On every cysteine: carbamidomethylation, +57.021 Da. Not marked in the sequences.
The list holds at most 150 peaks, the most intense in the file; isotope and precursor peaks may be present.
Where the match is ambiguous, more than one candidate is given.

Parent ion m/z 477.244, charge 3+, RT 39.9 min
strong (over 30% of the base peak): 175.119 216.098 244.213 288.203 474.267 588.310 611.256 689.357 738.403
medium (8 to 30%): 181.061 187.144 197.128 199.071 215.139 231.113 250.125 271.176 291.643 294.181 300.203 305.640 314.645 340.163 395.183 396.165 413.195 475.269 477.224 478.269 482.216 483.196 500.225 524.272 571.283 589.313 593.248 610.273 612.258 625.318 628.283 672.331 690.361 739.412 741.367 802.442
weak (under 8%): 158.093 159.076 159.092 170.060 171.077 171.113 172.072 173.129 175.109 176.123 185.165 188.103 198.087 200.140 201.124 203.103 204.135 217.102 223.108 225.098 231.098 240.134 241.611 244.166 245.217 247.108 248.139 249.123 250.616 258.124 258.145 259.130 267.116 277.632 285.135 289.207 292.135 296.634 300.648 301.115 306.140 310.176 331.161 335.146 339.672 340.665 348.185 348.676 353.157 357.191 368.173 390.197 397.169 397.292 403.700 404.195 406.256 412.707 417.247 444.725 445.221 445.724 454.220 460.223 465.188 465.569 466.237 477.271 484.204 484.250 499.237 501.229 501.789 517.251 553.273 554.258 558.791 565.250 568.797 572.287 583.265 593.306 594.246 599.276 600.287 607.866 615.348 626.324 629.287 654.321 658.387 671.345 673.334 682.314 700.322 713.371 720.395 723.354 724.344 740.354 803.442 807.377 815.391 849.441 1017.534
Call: QFHSQLTNGELR (secure, 99%)
PTMs: none | Intensity explained: 58% | Bond coverage: 9 of 11 | Organism: Entamoeba histolytica | Residues whose order the peaks leave open: Q1-H3
Explained peaks: {"158.093": "y1-NH3", "172.072": "internal-NG", "175.119": "y1", "176.123": "y1 isotope", "187.144": "internal-LT-CO", "188.103": "internal-SQ-CO", "197.128": "internal-LT-H2O", "198.087": "internal-SQ-H2O", "215.139": "internal-LT", "216.098": "internal-SQ", "217.102": "internal-SQ isotope", "225.098": "internal-HS", "241.611": "b4-H2O^2", "248.139": "a2", "250.616": "b4^2", "258.124": "b2-H2O", "271.176": "y2-NH3", "285.135": "internal-FH", "288.203": "y2", "289.207": "y2 isotope", "301.115": "internal-NGE", "305.640": "b5-H2O^2", "306.140": "b5-H2O^2 isotope", "314.645": "b5^2", "335.146": "internal-HSQ-H2O", "353.157": "internal-HSQ", "395.183": "b3-H2O", "396.165": "b3-NH3", "397.169": "b3-NH3 isotope", "412.707": "b7-H2O^2", "413.195": "b3", "417.247": "y3", "474.267": "y4", "475.269": "y4 isotope", "482.216": "b4-H2O", "483.196": "b4-NH3", "484.204": "b4-NH3 isotope", "500.225": "b4", "501.229": "b4 isotope", "568.797": "y10-H2O^2", "571.283": "y5-NH3", "572.287": "y5-NH3 isotope", "588.310": "y5", "589.313": "y5 isotope", "600.287": "a5", "610.273": "b5-H2O", "611.256": "b5-NH3", "612.258": "b5-NH3 isotope", "628.283": "b5", "629.287": "b5 isotope", "671.345": "y6-H2O", "672.331": "y6-NH3", "673.334": "y6-NH3 isotope", "689.357": "y6", "690.361": "y6 isotope", "713.371": "a6", "723.354": "b6-H2O", "724.344": "b6-NH3", "741.367": "b6", "802.442": "y7", "803.442": "y7 isotope", "1017.534": "y9"}

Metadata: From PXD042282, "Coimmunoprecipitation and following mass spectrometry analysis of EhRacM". In terms of species, the sample is from Entamoeba histolytica HM-1:IMSS. The sample: strain: HM-1:IMSS; material: trophozoites; genotype: empty vector (pEhEx-HA mock); treatment: DSP crosslinking; medium: BIS medium; extract: anti-HA co-immunoprecipitation eluate. Peptides were generated by digestion with trypsin. Data acquired on Orbitrap Fusion Lumos.